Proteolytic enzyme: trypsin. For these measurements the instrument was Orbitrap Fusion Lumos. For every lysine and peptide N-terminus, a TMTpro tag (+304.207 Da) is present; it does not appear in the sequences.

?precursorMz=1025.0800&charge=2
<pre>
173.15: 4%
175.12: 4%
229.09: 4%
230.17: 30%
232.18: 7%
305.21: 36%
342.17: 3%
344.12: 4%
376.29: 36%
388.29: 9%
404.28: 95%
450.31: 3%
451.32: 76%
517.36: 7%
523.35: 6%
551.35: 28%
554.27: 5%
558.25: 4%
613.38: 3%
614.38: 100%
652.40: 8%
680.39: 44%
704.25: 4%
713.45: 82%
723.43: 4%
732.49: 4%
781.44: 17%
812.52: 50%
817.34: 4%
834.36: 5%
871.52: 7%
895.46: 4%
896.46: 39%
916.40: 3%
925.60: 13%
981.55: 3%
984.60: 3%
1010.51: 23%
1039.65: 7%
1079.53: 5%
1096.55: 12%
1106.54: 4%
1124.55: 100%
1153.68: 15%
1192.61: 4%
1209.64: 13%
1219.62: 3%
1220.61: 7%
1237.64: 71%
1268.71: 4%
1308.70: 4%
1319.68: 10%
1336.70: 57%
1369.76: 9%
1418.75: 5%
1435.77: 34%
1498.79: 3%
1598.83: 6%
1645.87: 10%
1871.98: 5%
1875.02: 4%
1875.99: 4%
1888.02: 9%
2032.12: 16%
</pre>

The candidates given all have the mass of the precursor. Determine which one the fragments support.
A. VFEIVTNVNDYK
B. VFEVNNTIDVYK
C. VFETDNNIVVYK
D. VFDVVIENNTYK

Candidate C. b and y ion matches: 10 for A, 12 for B, 21 for C and 8 for D.

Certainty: 0.99
Annotation: 229.09 (int. NN), 305.21 (intact tag), 342.17 (int. NNI), 344.12 (int. DNN), 376.29 (a1), 404.28 (b1), 451.32 (y1), 523.35 (a2), 551.35 (b2), 614.38 (y2), 652.40 (a3), 680.39 (b3), 713.45 (y3), 781.44 (b4), 812.52 (y4), 896.46 (b5), 925.60 (y5), 1010.51 (b6), 1039.65 (y6), 1096.55 (a7), 1106.54 (b7-H2O), 1124.55 (b7), 1153.68 (y7), 1209.64 (a8), 1219.62 (b8-H2O), 1220.61 (b8-NH3), 1237.64 (b8), 1268.71 (y8), 1319.68 (b9-NH3), 1336.70 (b9), 1369.76 (y9), 1418.75 (b10-NH3), 1435.77 (b10), 1598.83 (b11), 1645.87 (y11)